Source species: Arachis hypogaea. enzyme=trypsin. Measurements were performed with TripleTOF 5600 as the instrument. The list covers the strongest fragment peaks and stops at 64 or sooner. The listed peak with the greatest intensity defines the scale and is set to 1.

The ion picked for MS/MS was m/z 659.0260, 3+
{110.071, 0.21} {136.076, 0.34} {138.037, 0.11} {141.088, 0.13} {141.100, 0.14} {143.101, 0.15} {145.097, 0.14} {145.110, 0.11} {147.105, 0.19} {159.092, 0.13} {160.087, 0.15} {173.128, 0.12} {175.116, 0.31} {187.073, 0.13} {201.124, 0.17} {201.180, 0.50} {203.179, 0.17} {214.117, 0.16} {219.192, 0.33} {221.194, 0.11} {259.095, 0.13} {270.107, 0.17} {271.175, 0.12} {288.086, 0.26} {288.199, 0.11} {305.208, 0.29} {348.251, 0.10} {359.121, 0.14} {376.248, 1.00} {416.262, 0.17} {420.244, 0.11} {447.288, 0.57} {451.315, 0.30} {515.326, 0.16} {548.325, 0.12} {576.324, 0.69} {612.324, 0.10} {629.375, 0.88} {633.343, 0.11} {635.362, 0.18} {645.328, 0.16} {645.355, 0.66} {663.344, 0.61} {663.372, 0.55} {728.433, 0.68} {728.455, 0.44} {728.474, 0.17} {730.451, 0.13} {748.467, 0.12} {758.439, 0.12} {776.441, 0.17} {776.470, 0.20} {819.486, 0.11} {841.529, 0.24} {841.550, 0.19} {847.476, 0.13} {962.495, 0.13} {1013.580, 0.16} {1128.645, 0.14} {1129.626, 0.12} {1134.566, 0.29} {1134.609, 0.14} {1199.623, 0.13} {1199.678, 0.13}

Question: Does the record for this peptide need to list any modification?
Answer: Yes, this peptide carries an iTRAQ 8-plex tag on the N-terminus.

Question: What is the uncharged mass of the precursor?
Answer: From (m/z − 1.00728) × 3 we get 1974.056 Da.

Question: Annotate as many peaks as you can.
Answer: 175.116 -> y1; 288.199 -> y2; 416.262 -> y3; 515.326 -> y4; 629.375 -> y5; 728.433 -> y6; 841.529 -> y7; 1013.580 -> y9; 1199.623 -> y11; 376.248 -> b1; 447.288 -> b2; 576.324 -> b3; 663.372 -> b4; 776.441 -> b5; 847.476 -> b6; 962.495 -> b7; 1134.566 -> b9; 271.175 -> y2-NH3; 645.355 -> b4-H2O; 758.439 -> b5-H2O; 348.251 -> a1; 548.325 -> a3; 635.362 -> a4; 819.486 -> a6; 214.117 -> int VN; 305.208 -> tag ion

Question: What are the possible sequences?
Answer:
1. [iTRAQ8plex]-AAESIADGDLVNVQIR, almost certain

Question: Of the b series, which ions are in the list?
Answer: b1, b2, b3, b4, b5, b6, b7 and b9.